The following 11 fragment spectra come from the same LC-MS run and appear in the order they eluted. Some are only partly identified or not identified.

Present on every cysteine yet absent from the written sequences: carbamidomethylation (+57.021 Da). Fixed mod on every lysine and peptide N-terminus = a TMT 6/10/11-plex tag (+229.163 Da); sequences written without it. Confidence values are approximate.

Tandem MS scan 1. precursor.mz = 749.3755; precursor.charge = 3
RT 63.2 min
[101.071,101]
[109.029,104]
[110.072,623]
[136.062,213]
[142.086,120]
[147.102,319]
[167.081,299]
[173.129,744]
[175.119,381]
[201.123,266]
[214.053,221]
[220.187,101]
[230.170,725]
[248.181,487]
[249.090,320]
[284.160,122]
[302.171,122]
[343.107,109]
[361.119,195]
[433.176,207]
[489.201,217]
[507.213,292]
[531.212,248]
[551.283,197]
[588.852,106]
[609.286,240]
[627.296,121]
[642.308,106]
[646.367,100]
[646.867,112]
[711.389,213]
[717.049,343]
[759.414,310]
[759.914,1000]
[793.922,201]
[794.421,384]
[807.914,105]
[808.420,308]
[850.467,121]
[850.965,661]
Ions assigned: no assignments
Shortlist: unidentified
Measured neutral mass: 2245.105 Da

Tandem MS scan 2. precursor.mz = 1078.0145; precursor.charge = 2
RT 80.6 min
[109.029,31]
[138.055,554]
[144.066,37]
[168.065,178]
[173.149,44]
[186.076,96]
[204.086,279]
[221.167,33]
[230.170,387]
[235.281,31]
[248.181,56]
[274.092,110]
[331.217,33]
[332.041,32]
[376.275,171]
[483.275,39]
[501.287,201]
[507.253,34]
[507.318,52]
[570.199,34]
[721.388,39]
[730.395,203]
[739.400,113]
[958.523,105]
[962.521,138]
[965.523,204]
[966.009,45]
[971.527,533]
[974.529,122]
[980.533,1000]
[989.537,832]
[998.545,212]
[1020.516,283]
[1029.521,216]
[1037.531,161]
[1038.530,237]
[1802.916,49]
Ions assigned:
cleaved tag	230.17
b1	331.22
y1	376.28
b3-H3PO4	501.29
y2	507.32
y4-H2O	721.39
y4	739.40
b7-H3PO4	1020.52
y8	1037.53
Shortlist:
- TST(ph)PVRS(ph)PGGSTMMK, low
- TS(ph)TPVRS(ph)PGGSTMMK, very low
The doubt is over which residue is modified.
Measured neutral mass: 2154.014 Da

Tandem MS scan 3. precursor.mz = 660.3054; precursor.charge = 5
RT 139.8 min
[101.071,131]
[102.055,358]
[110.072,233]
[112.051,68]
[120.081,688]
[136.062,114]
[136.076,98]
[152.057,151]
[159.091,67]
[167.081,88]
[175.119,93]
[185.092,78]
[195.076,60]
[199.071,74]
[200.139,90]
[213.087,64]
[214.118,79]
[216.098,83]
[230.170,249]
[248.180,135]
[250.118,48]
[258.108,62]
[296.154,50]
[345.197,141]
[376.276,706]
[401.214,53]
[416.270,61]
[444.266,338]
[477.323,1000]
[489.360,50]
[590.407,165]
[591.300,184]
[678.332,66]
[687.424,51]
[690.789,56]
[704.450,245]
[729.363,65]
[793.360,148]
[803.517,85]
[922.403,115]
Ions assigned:
Imm-Q	101.07
Imm-E	102.06
Imm-F	120.08
PS-H2O internal	167.08
PS internal	185.09
VN internal	214.12
TN internal	216.10
cleaved tag	230.17
QE internal	258.11
b1	345.20
y1	376.28
a2	416.27
b2	444.27
y2	477.32
y3	590.41
b3	591.30
b4	678.33
y4-NH3	687.42
y4	704.45
b5-CH4SO	729.36
b5	793.36
y5	803.52
b6	922.40
Shortlist:
- DVM(ox)SDETNNEETES(ph)PSQEFVNITK, low
- DVM(ox)SDETNNEETESPS(ph)QEFVNITK, very low
- DVM(ox)SDETNNEET(ph)ESPSQEFVNITK, very low
- DVM(ox)SDET(ph)NNEETESPSQEFVNITK, very low
The doubt is over which residue is modified.
Measured neutral mass: 3296.491 Da

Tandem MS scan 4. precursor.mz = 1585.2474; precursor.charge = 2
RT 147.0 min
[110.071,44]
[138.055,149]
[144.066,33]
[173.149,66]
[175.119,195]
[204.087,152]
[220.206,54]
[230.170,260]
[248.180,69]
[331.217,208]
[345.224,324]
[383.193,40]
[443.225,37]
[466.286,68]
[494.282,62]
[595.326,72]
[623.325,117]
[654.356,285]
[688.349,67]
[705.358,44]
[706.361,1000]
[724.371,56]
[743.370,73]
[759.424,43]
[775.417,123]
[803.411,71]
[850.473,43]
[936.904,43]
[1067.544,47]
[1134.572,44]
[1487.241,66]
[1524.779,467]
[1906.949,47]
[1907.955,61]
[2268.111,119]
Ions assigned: no assignments
Shortlist: none found
Measured neutral mass: 3168.480 Da

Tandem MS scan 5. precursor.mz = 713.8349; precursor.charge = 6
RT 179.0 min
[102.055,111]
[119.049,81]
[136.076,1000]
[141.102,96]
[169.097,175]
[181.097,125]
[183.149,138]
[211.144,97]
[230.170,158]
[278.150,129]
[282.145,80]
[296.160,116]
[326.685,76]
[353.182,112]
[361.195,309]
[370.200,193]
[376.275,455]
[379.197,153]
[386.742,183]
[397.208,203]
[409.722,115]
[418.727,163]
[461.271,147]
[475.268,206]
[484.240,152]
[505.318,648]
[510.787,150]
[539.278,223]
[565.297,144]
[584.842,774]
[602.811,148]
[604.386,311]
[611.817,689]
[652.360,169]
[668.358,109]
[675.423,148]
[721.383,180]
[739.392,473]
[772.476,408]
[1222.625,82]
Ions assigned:
Imm-E	102.06
Imm-Y	136.08
PA-CO internal	141.10
PA internal	169.10
PL-CO internal	183.15
PL internal	211.14
cleaved tag	230.17
PPT-H2O internal	278.15
PPT internal	296.16
b4++	326.69
b5-H2O++	361.20
b5++	370.20
y1	376.28
y5++	386.74
PPTT internal	397.21
b6-H2O++	409.72
b6++	418.73
b7++	475.27
PLASD internal	484.24
y2	505.32
b8++	510.79
b3	539.28
PPTTPA internal	565.30
y9++	584.84
b10-H2O++	602.81
y3	604.39
b10++	611.82
b4	652.36
b11++	668.36
y4	675.42
b5-H2O	721.38
b5	739.39
y5	772.48
b10	1222.63
Shortlist:
- GHDLSPLASDILTNTS(ph)GS(ph)M(ox)DEGDDYLPPTTPAVEK, very low
- GHDLSPLASDILT(ph)NTS(ph)GSM(ox)DEGDDYLPPTTPAVEK, very low
- GHDLSPLASDILT(ph)NTSGS(ph)M(ox)DEGDDYLPPTTPAVEK, very low
- GHDLSPLASDILTNT(ph)SGS(ph)M(ox)DEGDDYLPPTTPAVEK, very low
The doubt is over which residue is modified.
Measured neutral mass: 4276.966 Da

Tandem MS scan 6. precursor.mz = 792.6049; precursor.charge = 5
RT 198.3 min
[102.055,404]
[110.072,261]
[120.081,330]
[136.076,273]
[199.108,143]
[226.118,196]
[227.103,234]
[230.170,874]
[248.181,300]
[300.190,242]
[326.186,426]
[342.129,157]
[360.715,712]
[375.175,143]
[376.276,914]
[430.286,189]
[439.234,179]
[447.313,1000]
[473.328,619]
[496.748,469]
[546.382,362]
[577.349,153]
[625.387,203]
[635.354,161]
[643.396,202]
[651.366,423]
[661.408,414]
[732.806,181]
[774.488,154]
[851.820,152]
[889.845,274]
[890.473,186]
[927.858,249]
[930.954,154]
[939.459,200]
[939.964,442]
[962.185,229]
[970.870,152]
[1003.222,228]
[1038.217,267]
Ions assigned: no assignments
Shortlist: none found
Measured neutral mass: 3957.988 Da

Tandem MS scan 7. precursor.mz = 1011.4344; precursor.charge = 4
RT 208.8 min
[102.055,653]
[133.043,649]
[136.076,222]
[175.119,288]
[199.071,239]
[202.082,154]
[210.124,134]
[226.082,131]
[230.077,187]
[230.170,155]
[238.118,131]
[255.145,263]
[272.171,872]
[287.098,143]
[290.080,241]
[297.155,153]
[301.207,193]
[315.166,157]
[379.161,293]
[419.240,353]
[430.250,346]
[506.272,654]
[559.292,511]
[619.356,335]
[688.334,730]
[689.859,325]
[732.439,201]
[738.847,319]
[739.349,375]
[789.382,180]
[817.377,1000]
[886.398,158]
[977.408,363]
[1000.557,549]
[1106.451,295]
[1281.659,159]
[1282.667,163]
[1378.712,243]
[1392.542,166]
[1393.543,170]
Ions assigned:
Imm-E	102.06
Imm-C(cam)	133.04
Imm-Y	136.08
y1	175.12
GGS internal	202.08
y3++	210.12
ND internal	230.08
cleaved tag	230.17
y2-NH3	255.15
y2	272.17
NDG internal	287.10
EC internal	290.08
b1	301.21
GGSL internal	315.17
y3	419.24
b2	430.25
y4	506.27
b3	559.29
y5	619.36
b4	688.33
y13-H3PO4++	689.86
y6	732.44
y13++	738.85
y13++ isotope	739.35
a5	789.38
b5	817.38
b6	977.41
y9	1000.56
b7	1106.45
y12-H3PO4	1281.66
y12-H3PO4 isotope	1282.67
y13-H3PO4	1378.71
b10	1392.54
b10 isotope	1393.54
Shortlist:
- AEEEECENDGVGGSLLCSYGT(ph)PPDS(ph)PGNLLSFPR, very low
- AEEEECENDGVGGS(ph)LLCSYGTPPDS(ph)PGNLLSFPR, very low
- AEEEECENDGVGGSLLCS(ph)YGTPPDS(ph)PGNLLSFPR, very low
- AEEEECENDGVGGSLLCSY(ph)GTPPDS(ph)PGNLLSFPR, very low
The doubt is over which residue is modified.
Measured neutral mass: 4041.708 Da

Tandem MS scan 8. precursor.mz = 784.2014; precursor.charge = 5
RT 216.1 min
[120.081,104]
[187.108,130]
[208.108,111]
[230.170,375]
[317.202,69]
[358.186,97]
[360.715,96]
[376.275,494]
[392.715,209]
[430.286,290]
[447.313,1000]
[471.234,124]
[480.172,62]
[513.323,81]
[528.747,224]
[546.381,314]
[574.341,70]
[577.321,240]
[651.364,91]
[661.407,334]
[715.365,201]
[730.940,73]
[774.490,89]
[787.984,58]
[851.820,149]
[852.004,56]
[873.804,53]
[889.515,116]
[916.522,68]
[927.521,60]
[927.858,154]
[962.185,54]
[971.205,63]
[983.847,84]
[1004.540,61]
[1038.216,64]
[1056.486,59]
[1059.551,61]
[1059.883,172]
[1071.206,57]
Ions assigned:
Imm-F	120.08
cleaved tag	230.17
b1	317.20
y1	376.28
b2	430.29
y2	447.31
b3-CH4SO	513.32
y3	546.38
TKD internal	574.34
b3	577.32
y4	661.41
y9++	730.94
y5	774.49
y11++	852.00
y12++	916.52
y18+++	927.52
y18+++ isotope	927.86
Shortlist:
- SLM(ox)S(ph)S(ph)PEDLTKDFEELKAEEIDVAK, moderate
- SLM(ox)SS(ph)PEDLT(ph)KDFEELKAEEIDVAK, very low
The doubt is over which residue is modified.
Measured neutral mass: 3915.971 Da

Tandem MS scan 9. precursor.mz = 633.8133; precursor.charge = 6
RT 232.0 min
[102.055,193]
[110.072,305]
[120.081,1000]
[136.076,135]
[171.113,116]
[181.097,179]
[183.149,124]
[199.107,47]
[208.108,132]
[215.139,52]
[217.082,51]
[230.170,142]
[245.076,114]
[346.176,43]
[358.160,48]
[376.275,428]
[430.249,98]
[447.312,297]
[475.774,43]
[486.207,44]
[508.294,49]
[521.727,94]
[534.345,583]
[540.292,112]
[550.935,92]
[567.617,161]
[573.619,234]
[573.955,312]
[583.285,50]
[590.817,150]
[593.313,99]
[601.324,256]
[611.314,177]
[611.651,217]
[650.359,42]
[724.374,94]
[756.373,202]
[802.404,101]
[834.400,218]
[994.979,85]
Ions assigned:
Imm-E	102.06
Imm-F	120.08
PT-CO internal	171.11
PT-H2O internal	181.10
PT internal	199.11
ES internal	217.08
cleaved tag	230.17
DE internal	245.08
FPT internal	346.18
IDE internal	358.16
y1	376.28
y2	447.31
b4++	475.77
y3	534.35
b5++	540.29
b6++	590.82
b9-H3PO4++	756.37
Shortlist:
- M(ox)KESETFS(ph)DSS(ph)PIEIIDEFPTFVSAK, low
- M(ox)KESETFSDS(ph)S(ph)PIEIIDEFPTFVSAK, very low
- M(ox)KESETFS(ph)DS(ph)SPIEIIDEFPTFVSAK, very low
- M(ox)KESETFS(ph)DSSPIEIIDEFPT(ph)FVSAK, very low
The doubt is over which residue is modified.
Measured neutral mass: 3796.836 Da

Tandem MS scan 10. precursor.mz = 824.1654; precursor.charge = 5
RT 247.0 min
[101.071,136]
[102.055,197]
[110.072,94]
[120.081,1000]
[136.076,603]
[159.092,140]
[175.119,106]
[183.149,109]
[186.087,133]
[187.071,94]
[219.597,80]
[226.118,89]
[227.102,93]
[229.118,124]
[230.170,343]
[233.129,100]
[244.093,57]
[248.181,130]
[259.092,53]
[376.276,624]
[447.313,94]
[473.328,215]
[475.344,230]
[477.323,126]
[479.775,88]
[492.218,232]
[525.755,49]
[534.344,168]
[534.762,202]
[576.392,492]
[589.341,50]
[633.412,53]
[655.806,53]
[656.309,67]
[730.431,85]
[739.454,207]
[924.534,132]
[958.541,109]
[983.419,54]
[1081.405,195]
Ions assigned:
Imm-Q	101.07
Imm-E	102.06
Imm-F	120.08
Imm-Y	136.08
GQ internal	186.09
GE internal	187.07
cleaved tag	230.17
NE internal	244.09
y1	376.28
y2	475.34
y3	576.39
y4	739.45
y6	924.53
b7-H3PO4	1081.41
Shortlist:
- QQES(ph)DDS(ph)LVDYGEGGEGQFNEDGSFIGQYTVK, low
- QQES(ph)DDSLVDYGEGGEGQFNEDGS(ph)FIGQYTVK, very low
The doubt is over which residue is modified.
Measured neutral mass: 4115.791 Da

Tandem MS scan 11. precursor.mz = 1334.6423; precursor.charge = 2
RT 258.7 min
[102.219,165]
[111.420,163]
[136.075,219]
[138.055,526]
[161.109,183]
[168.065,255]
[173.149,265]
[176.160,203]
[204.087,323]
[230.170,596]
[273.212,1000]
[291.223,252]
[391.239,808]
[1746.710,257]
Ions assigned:
cleaved tag	230.17
Shortlist:
- TT(ph)QPPAPASQTRILHGS(ph)ETMR, very low
- T(ph)TQPPAPASQTRILHGS(ph)ETMR, very low
- TT(ph)QPPAPAS(ph)QTRILHGSETMR, very low
- T(ph)TQPPAPAS(ph)QTRILHGSETMR, very low
The doubt is over which residue is modified.
Measured neutral mass: 2667.270 Da

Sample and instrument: Source species: Mus musculus. Phosphoproteomics of mouse models of neurodegeneration (CK-p25, 5XFAD, Tau P301S) in hippocampus and cortex, compared with wild-type or control mice. TMT-multiplexed peptides were enriched for phosphotyrosine, MAPK/CDK substrate motifs or global phosphopeptides. Sample conditions: method: TMT labelled, phosphopeptide enrichment, LC-MS/MS. Proteins were cut into peptides with trypsin. Fragmentation technique: HCD.